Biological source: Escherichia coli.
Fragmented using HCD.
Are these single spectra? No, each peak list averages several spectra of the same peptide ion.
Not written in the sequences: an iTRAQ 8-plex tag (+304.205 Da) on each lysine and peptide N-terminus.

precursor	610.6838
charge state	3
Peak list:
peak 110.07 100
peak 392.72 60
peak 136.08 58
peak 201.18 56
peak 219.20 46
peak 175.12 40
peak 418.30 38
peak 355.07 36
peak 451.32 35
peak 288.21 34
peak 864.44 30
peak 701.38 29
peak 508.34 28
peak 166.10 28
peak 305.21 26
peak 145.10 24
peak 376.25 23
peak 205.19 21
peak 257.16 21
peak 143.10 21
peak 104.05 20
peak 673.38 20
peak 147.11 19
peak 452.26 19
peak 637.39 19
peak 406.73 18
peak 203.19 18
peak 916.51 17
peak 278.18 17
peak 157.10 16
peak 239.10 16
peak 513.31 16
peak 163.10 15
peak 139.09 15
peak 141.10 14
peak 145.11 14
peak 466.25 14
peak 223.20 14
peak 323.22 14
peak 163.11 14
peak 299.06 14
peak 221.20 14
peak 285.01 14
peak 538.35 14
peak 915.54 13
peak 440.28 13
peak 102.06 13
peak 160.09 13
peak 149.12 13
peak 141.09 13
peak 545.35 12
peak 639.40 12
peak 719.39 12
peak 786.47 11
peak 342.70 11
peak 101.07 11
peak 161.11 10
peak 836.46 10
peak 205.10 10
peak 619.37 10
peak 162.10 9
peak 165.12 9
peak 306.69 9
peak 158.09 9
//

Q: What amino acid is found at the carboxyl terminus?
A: Lysine, i.e. K.

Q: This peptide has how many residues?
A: Residues: 11.

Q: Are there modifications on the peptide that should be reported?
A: Modifications to report: none.

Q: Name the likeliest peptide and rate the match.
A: AHVGDFIFTSK
Posterior probability: 0.99
Lower-ranked matches: none found

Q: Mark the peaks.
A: 451.32 (y1), 538.35 (y2), 639.40 (y3), 786.47 (y4), 376.25 (b1), 513.31 (b2), 257.16 (b2^2), 306.69 (b3^2), 392.72 (b5^2), 466.25 (b6^2), 719.39 (y10-NH3^2), 110.07 (imm H), 305.21 (whole tag)

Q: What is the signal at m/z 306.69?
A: m/z 306.69 is assigned as b3^2, that is, the first 3 residues (AHV), charge 2+.